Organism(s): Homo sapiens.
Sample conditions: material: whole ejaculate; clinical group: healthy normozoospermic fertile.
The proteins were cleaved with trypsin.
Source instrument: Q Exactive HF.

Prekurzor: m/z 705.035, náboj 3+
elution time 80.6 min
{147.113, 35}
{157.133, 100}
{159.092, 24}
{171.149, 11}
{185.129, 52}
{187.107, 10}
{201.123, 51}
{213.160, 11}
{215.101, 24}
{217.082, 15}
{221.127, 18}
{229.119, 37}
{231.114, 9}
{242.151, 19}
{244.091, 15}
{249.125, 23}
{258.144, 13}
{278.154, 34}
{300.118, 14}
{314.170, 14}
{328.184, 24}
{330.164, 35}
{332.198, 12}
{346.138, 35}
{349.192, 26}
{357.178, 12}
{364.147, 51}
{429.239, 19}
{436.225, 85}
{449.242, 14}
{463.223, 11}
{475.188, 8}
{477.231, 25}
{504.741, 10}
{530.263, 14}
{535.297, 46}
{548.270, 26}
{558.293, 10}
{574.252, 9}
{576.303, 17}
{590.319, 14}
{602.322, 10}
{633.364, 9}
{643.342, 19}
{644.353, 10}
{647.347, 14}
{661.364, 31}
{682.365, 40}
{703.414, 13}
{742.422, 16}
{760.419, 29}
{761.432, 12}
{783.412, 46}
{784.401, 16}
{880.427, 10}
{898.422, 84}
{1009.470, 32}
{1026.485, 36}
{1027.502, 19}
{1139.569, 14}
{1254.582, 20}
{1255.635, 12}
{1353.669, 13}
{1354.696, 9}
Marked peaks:
- y1 +K, 147.113
- y2 +M, 278.154
- y3 +A, 349.192
- y4 +S, 436.225
- y5 +V, 535.297
- y6 +F, 682.365
- y7 +T, 783.412
- y8 +D, 898.422
- y9 +Q, 1026.485
- y10 +L, 1139.569
- y11 +D, 1254.582
- y12 +V, 1353.669
- b2 +AL, 185.129
- b3 +F, 332.198
- b5 +TD, 548.270
- b6 +L, 661.364
- b7 +V, 760.419
- y8-H2O, 880.427
- y9-NH3, 1009.470
- y9-H2O 2+, 504.741
- b5-H2O, 530.263
- b6-H2O, 643.342
- b7-H2O, 742.422
- a2, 157.133
- a6, 633.364
- int. VS, 187.107
- int. DL-CO, 201.123
- int. LV, 213.160
- int. VD, 215.101
- int. TD, 217.082
- int. FT-CO, 221.127
- int. DL, 229.119
- int. FT-H2O, 231.114
- int. LQ, 242.151
- int. QD, 244.091
- int. FT, 249.125
- int. VSA, 258.144
- int. VVD, 314.170
- int. DLV, 328.184
- int. TDL, 330.164
- int. DLQ, 357.178
- int. DTFV, 463.223
- int. LFTD, 477.231
Likeliest peptide: ALFTDLVVDLQDTFVSAMK, 0.99
Formula: C96H153N21O30S | Monoisotopic mass: 2112.0813 Da | Bond coverage: 16 of 18 | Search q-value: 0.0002 | Protein's organism: Homo sapiens | Observed mass: 2112.083 Da | Peptide ends: one end was not made by the enzyme